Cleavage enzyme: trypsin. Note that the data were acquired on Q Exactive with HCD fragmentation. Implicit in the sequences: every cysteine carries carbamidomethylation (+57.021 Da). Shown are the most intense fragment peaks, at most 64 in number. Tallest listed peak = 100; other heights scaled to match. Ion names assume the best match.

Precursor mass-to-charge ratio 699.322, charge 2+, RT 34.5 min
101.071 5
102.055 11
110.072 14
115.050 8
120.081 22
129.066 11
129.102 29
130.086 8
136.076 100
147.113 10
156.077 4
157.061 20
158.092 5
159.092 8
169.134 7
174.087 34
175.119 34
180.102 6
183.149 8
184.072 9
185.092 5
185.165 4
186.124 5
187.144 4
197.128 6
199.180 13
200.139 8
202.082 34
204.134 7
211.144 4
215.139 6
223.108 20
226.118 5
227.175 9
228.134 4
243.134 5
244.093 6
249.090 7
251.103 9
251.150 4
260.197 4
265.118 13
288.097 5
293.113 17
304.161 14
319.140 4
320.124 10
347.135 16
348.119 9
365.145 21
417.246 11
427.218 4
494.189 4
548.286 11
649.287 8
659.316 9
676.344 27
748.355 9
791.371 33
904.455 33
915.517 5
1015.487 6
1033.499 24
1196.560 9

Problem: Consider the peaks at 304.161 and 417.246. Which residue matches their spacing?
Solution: The residue matching the gap of 113.085 is leucine or isoleucine (L/I), residue mass 113.084.

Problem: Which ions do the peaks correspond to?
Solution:
mz,ion
175.119,y1
304.161,y2
417.246,y3
548.286,y4
676.344,y5
791.371,y6
904.455,y7
1033.499,y8
1196.560,y9
202.082,b2
365.145,b3
494.189,b4
158.092,y1-NH3
659.316,y5-NH3
1015.487,y8-H2O
184.072,b2-H2O
347.135,b3-H2O
348.119,b3-NH3
174.087,a2
215.139,EL-CO internal
223.108,SY-CO internal
243.134,EL internal
244.093,DQ internal
251.103,SY internal
265.118,YE-CO internal
293.113,YE internal
101.071,immonium Q
102.055,immonium E
136.076,immonium Y

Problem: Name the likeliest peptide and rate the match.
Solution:
#1 NSYELDQMLER (99%)

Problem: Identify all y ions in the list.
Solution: y1, y2, y3, y4, y5, y6, y7, y8 and y9.

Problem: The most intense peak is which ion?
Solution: m/z 136.076 is due to immonium Y, that is, the immonium ion of tyrosine.

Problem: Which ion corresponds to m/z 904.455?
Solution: The ion y7 accounts for m/z 904.455: the last 7 residues (LDQMLER), charge 1+.